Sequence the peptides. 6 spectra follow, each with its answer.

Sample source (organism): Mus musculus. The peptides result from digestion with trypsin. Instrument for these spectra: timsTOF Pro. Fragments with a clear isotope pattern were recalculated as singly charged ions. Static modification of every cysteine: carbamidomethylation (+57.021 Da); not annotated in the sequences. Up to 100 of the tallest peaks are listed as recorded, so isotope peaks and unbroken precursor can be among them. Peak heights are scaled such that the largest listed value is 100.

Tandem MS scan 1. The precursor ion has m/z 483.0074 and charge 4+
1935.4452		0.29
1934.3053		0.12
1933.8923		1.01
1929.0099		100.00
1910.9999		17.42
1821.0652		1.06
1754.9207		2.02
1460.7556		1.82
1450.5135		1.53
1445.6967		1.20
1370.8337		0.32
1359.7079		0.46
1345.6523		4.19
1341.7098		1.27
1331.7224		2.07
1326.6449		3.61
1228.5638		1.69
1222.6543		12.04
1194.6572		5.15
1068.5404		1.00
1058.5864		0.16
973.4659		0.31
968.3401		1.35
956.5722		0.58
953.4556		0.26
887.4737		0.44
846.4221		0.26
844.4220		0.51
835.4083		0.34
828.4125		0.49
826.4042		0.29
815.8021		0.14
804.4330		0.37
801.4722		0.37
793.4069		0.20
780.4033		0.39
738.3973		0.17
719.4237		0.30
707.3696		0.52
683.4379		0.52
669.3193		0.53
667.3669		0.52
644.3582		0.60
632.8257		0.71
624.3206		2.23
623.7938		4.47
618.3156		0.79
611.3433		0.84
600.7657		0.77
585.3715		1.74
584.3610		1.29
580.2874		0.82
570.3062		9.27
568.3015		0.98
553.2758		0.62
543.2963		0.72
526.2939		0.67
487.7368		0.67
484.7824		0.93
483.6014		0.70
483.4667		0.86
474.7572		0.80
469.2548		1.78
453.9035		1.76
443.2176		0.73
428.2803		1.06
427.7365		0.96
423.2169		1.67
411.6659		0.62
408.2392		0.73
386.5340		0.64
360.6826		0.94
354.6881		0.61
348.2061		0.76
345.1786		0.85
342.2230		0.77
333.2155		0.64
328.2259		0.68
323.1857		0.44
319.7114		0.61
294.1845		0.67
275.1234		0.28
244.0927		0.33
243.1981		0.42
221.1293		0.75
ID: RLWKVCIEHHTFFR, 90%
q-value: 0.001 | Organism: Mus musculus | Precursor neutral mass: 1928.000 Da | Order taken from the database: R1-K4, C6-I7
Assignments:
ion	m/z
b5-H2O(2+)	333.2155
b5(2+)	342.2230
y5-H2O(2+)	345.1786
a3	428.2803
b10(3+)	453.9035
y3	469.2548
b8(2+)	543.2963
y4-NH3	553.2758
y4	570.3062
b4	584.3610
y9(2+)	623.7938
b5	683.4379
y5	707.3696
b12(2+)	804.4330
y6-H2O	826.4042
y6	844.4220
y7	973.4659
y8-H2O	1068.5404
a9	1194.6572
b9	1222.6543
y9-H2O	1228.5638
a10	1331.7224
b10-H2O	1341.7098
y10	1345.6523
b10	1359.7079
b11	1460.7556
b13	1754.9207
precursor	1929.0099

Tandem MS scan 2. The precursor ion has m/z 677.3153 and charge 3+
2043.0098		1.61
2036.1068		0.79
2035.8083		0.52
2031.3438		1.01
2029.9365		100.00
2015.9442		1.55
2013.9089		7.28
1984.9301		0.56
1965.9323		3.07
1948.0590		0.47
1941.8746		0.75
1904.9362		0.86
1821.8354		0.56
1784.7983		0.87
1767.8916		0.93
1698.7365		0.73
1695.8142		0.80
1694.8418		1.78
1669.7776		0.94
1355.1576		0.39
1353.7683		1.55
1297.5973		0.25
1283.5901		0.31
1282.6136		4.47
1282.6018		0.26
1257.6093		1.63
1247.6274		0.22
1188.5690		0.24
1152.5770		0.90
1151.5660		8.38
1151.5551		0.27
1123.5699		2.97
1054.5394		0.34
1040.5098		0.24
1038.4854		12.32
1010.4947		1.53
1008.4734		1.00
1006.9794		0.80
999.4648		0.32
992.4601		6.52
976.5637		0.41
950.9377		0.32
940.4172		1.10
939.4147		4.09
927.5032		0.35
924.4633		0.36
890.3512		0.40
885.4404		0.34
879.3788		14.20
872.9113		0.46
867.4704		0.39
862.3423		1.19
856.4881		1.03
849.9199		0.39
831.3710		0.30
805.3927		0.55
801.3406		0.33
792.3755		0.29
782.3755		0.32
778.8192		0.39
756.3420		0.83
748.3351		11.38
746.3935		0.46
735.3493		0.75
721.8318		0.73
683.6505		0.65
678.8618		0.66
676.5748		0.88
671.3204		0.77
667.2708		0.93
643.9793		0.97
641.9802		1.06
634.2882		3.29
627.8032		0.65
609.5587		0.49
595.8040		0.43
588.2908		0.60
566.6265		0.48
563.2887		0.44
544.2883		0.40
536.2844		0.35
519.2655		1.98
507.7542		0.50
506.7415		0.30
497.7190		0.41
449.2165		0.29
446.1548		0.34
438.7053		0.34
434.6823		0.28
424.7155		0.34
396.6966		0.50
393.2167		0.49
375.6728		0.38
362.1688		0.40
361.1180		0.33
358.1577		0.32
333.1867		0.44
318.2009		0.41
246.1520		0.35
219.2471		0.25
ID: AHEHIFGM(ox)VLMNDWSAR, 85%
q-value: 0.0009 | Organism: Mus musculus | Precursor neutral mass: 2028.924 Da | Order taken from the database: A1-H2, E3-I5, A16-R17
Assignments:
ion	m/z
y2	246.1520
y3	333.1867
int(MND)	361.1180
b7(2+)	396.6966
y4	519.2655
b5	588.2908
y5	634.2882
precursor-H2O(3+)	671.3204
y12(2+)	721.8318
b6	735.3493
y6	748.3351
b13(2+)	756.3420
b7	792.3755
y7-NH3	862.3423
y7	879.3788
b8	939.4147
b8+i	940.4172
y8	992.4601
b9	1038.4854
a10	1123.5699
b10	1151.5660
b10+i	1152.5770
b11	1282.6136
b15	1784.7983
y15	1821.8354
y16-NH3	1941.8746
precursor	2029.9365

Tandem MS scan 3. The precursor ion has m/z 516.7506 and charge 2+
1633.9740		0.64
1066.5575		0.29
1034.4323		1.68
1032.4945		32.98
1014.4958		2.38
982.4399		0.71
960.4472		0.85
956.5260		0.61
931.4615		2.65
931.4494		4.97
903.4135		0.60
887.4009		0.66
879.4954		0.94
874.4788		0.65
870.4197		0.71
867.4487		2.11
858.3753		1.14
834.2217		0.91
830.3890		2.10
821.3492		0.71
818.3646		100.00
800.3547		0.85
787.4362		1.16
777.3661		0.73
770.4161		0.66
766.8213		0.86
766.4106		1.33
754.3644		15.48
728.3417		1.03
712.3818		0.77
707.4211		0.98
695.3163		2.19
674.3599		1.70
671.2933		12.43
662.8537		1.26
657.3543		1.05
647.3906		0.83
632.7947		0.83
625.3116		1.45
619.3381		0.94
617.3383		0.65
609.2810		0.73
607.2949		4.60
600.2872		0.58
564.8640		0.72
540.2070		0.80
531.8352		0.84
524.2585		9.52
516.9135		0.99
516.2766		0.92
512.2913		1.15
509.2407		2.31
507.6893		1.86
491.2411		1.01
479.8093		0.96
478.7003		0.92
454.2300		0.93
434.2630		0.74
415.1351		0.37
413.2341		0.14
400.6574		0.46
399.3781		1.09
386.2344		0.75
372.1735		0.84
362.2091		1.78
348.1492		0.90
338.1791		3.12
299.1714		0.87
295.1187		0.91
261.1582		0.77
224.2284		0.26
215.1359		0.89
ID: TIFM(ox)WYR, 99%
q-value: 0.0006 | Organism: Mus musculus | Precursor neutral mass: 1031.487 Da | Order taken from the database: none
Assignments:
ion	m/z
b2	215.1359
int(IF)	261.1582
y2	338.1791
b3	362.2091
b4-H2O	491.2411
b4	509.2407
y3	524.2585
y4-CH4SO	607.2949
y4	671.2933
b5	695.3163
y5-CH4SO	754.3644
y5	818.3646
a6	830.3890
b6	858.3753
y6-CH4SO	867.4487
y6	931.4494
precursor	1032.4945

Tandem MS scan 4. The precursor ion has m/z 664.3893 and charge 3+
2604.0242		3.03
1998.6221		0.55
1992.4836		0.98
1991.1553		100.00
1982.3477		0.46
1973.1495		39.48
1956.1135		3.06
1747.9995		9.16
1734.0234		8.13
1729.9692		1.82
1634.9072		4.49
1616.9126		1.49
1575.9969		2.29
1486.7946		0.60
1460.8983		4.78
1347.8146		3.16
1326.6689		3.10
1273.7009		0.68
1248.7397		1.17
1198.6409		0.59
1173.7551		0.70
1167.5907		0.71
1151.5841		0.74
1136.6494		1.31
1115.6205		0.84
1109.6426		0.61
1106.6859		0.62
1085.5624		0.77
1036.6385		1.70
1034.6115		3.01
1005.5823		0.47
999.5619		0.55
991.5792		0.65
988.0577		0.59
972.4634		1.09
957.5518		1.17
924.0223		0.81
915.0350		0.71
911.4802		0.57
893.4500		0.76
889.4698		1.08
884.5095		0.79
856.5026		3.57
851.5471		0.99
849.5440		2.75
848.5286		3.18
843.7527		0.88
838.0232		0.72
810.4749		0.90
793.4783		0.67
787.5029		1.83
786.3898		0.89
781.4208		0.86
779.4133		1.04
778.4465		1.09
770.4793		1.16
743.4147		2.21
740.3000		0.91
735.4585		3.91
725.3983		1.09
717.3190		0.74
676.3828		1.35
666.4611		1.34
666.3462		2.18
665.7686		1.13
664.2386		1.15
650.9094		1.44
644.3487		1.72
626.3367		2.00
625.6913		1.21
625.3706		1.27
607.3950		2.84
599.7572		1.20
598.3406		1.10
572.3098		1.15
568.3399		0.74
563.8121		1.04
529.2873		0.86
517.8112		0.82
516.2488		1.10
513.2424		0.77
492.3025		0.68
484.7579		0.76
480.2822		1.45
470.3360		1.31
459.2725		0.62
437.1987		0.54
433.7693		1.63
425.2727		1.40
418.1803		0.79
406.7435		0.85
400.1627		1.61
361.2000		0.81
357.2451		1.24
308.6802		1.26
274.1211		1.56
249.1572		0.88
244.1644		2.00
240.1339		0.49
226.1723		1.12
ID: EKCILVITWIQHLIPK, 99%
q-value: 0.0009 | Organism: Mus musculus | Precursor neutral mass: 1990.146 Da | Order taken from the database: E1-K2, P15-K16
Assignments:
ion	m/z
b2-H2O	240.1339
y2	244.1644
y3	357.2451
b3-H2O	400.1627
b3	418.1803
y4	470.3360
b4-H2O	513.2424
y8(2+)	517.8112
b9-NH3(2+)	563.8121
y9(2+)	568.3399
b9(2+)	572.3098
y5	607.3950
b5-H2O	626.3367
b5	644.3487
b6-H2O	725.3983
y6	735.4585
b6	743.4147
y13(2+)	787.5029
y7	848.5286
b7	856.5026
b8	957.5518
y8	1034.6115
y10	1248.7397
y11	1347.8146
y12	1460.8983
b13-H2O	1616.9126
b13	1634.9072
b14-H2O	1729.9692
y14	1734.0234
b14	1747.9995
precursor	1991.1553

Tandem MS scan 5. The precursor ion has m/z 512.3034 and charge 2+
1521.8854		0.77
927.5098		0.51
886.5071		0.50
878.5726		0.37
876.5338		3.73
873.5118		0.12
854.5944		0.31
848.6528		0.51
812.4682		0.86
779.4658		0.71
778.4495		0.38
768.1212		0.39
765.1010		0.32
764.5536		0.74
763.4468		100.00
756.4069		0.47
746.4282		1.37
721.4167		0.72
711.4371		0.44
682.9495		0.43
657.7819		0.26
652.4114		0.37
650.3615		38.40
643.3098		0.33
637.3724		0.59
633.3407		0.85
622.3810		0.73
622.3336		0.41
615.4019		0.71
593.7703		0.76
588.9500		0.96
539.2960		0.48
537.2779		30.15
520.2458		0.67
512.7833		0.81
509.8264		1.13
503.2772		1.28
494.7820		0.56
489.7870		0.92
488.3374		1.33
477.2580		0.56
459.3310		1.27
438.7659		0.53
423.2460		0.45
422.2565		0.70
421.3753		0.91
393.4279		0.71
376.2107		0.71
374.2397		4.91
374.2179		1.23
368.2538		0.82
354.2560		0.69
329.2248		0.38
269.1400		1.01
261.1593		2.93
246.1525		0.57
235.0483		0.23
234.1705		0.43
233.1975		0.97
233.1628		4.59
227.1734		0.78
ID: FILLYQAR, 98%
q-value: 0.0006 | Organism: Mus musculus | Precursor neutral mass: 1022.592 Da | Order taken from the database: A7-R8
Assignments:
ion	m/z
int(IL)	227.1734
a2	233.1628
y2	246.1525
b2	261.1593
y4(2+)	269.1400
y3	374.2179
b3	374.2397
y7(2+)	438.7659
y4-NH3	520.2458
y4	537.2779
y5-NH3	633.3407
y5	650.3615
y6-NH3	746.4282
y6	763.4468
b6	778.4495
y7	876.5338

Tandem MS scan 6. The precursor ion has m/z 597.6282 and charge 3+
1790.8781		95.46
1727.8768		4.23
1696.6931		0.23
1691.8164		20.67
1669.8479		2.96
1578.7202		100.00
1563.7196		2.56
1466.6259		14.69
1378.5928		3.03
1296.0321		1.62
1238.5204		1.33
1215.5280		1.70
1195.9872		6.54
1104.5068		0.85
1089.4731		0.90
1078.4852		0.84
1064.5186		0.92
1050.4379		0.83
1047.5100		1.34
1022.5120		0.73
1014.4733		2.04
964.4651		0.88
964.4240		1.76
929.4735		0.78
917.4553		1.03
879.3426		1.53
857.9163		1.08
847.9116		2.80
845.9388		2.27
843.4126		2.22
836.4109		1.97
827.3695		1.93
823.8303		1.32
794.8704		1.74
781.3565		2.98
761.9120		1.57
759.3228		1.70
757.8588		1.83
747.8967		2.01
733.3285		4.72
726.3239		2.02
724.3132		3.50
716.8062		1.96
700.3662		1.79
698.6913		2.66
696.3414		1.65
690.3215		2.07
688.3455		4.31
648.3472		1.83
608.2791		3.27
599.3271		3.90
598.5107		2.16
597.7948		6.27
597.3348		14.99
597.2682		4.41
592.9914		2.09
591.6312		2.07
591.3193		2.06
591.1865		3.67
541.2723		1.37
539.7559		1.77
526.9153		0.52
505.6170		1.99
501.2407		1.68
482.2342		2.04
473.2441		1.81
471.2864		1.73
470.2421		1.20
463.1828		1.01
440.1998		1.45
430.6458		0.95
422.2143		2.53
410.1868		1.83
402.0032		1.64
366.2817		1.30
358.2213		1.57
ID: VLLSYHGWM(ox)FAEHGK, 98%
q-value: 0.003 | Organism: Mus musculus | Precursor neutral mass: 1789.863 Da | Order taken from the database: G7-M9, E12-K15
Assignments:
ion	m/z
y4	470.2421
y13(3+)	526.9153
y9(2+)	539.7559
y5	541.2723
precursor-H2O(3+)	591.6312
y10(2+)	608.2791
y6	688.3455
y12-H2O(2+)	724.3132
y12(2+)	733.3285
y13-NH3(2+)	781.3565
y9	1078.4852
y10	1215.5280
y11	1378.5928
y13	1578.7202
y14	1691.8164
precursor	1790.8781